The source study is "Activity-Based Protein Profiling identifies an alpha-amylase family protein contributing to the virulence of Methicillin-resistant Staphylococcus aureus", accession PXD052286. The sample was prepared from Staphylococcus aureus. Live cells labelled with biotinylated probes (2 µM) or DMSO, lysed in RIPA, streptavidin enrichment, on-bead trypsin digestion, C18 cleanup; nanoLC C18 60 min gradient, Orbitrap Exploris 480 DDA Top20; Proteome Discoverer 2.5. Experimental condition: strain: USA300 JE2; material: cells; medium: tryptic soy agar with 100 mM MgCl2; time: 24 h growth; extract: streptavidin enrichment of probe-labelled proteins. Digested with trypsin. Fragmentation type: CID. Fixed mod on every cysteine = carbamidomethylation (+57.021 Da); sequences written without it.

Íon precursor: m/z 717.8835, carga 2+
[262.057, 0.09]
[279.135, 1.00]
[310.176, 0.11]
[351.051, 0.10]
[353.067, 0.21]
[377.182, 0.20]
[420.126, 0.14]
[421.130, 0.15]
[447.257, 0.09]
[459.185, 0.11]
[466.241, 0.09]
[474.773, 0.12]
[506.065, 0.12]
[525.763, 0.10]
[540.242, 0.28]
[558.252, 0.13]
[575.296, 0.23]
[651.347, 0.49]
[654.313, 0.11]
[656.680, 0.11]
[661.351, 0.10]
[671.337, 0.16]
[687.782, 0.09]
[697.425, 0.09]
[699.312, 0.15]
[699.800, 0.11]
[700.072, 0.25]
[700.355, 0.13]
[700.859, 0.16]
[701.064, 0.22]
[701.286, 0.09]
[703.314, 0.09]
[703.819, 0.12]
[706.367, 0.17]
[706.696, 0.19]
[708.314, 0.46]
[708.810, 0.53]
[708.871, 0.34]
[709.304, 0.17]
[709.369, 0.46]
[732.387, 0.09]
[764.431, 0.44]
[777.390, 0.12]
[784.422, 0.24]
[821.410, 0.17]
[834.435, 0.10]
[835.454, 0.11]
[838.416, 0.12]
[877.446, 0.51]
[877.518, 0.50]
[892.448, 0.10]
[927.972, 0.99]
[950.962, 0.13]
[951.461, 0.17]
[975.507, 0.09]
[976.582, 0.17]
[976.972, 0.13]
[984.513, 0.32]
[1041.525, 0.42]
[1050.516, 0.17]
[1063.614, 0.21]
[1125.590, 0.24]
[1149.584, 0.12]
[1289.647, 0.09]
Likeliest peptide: DANASVILNNLYK, 99%
Mods: none | Calculated monoisotopic mass: 1433.7514 Da | Share of listed intensity explained: 29% | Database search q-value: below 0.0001 | Precursor neutral mass: 1433.752 Da | Order taken from the database: D1-A4, N9-L11, Y12-K13
Peak assignments: 310.18 y2+ | 459.19 b5+ | 540.24 b6-H2O+ | 558.25 b6+ | 651.35 y5+ | 654.31 b7-NH3+ | 671.34 b7+ | 708.87 parent-H2O++ | 709.37 parent-NH3++ | 764.43 y6+ | 784.42 b8+ | 877.52 y7+ | 976.58 y8+ | 1063.61 y9+ | 1125.59 b11+